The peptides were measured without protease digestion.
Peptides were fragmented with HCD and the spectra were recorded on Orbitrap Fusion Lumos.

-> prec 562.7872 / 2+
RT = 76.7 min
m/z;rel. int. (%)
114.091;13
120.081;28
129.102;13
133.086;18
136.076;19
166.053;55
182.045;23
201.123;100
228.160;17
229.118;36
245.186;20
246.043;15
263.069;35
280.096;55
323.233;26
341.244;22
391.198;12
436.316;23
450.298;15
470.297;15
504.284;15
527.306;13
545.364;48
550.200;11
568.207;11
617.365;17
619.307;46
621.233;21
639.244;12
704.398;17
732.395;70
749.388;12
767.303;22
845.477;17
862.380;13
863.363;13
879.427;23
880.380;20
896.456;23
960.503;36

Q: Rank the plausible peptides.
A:
1. DLFKDIINM[+15.9949], probability 0.99

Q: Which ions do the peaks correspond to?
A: Imm-F = 120.081, y1 = 166.053, a2 = 201.123, b2 = 229.118, y2-NH3 = 263.069, y2 = 280.096, int. FKD = 391.198, int. KDII = 470.297, b4 = 504.284, b5 = 619.307, a6 = 704.398, b6 = 732.395, y6 = 749.388, b7 = 845.477, y7-NH3 = 879.427, y7 = 896.456